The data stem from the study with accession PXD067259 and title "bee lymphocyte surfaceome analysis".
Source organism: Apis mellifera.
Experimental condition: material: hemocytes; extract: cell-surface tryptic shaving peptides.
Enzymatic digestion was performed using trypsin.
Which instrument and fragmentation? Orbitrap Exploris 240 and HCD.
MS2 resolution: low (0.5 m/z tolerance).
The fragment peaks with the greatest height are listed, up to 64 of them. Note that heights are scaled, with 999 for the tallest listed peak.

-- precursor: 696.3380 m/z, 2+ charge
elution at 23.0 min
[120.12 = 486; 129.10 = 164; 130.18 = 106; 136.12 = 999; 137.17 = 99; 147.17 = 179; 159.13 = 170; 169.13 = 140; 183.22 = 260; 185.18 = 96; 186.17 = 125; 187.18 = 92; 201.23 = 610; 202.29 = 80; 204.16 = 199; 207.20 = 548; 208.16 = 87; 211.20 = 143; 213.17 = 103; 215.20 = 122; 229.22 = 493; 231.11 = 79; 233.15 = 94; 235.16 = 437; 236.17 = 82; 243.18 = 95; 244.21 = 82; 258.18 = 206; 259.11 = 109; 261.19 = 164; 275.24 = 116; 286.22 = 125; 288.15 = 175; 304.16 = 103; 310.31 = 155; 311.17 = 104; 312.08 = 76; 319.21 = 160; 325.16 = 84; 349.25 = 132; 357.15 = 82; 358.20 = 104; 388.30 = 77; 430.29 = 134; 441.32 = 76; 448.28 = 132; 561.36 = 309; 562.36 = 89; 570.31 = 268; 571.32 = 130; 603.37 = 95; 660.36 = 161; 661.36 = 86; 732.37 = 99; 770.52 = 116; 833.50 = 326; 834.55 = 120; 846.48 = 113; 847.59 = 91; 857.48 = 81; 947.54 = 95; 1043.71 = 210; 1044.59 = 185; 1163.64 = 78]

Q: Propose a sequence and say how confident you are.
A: VEESTWVIEDGK (prob. 99%)

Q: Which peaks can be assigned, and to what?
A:
* 147.17 = y_1
* 204.16 = y_2
* 319.21 = y_3
* 448.28 = y_4
* 561.36 = y_5
* 660.36 = y_6
* 846.48 = y_7
* 947.54 = y_8
* 1163.64 = y_10
* 229.22 = b_2
* 358.20 = b_3
* 732.37 = b_6
* 129.10 = y_1-18
* 186.17 = y_2-18
* 430.29 = y_4-18
* 211.20 = b_2-18
* 201.23 = a_2
* 159.13 = Imm-W
* 562.36 = y_5 13C
* 661.36 = y_6 13C

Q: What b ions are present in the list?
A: b2, b3 and b6.

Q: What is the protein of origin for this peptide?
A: Nuclear migration protein nudC (LOC408304, A0A7M7TEQ7), residues 232 to 243.

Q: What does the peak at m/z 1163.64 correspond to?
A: The ion y_10 gives the peak at m/z 1163.64; it corresponds to the last 10 residues (ESTWVIEDGK), charge 1+.